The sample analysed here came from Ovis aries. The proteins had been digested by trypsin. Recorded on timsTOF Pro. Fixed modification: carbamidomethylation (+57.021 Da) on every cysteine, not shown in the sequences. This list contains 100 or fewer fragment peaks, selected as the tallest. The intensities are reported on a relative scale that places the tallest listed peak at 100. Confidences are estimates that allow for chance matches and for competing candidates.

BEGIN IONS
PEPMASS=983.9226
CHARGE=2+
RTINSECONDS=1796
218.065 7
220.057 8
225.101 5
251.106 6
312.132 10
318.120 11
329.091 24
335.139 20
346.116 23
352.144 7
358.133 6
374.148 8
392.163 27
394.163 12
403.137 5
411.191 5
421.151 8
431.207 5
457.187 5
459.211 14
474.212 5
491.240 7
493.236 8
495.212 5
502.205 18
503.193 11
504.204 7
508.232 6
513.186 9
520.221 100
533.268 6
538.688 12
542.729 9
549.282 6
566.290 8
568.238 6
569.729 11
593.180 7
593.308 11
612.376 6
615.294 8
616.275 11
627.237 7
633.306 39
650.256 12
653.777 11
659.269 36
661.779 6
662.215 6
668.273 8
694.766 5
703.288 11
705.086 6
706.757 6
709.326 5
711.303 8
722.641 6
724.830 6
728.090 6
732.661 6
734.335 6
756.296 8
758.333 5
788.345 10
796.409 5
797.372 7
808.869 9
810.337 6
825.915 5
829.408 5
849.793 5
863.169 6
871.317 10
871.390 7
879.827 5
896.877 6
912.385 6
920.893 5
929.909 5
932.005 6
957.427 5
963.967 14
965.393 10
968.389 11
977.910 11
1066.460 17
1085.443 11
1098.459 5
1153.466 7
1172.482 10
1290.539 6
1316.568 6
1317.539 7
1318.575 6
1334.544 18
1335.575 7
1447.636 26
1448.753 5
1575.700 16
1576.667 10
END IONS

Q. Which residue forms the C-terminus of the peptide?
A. V, that is, valine.

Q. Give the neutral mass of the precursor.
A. 1965.831 Da, the result of (m/z minus 1.00728) times 2.

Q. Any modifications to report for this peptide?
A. The answer is no.

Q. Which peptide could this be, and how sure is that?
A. {"SHCQNQDLTSYIQGCGV": "99%"}

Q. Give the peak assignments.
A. y3 = 335.139, y4 = 392.163, y5 = 520.221, y6 = 633.306, b2 = 225.101, b4 = 513.186, b5 = 627.237, b9²⁺ = 542.729, b11 = 1334.544, b12 = 1447.636, b13 = 1575.700, b13²⁺ = 788.345, b15²⁺ = 896.877, y4-H2O = 374.148, y5-NH3 = 503.193, y6-NH3 = 616.275, b8-H2O = 965.393, b9-H2O = 1066.460, b10-H2O = 1153.466, b11-NH3 = 1317.539, b11-NH3²⁺ = 659.269

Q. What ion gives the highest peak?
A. m/z 520.221, ion y5, the last 5 residues (QGCGV), charge 1+.

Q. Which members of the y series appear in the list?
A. y3, y4, y5 and y6.

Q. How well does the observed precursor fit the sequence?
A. By calculation the m/z is 983.9227, which means an error of -0.1 ppm.

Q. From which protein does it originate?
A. Lysozyme C, kidney isozyme (P80190), residues 114 to 130 (shared; other genes: 2).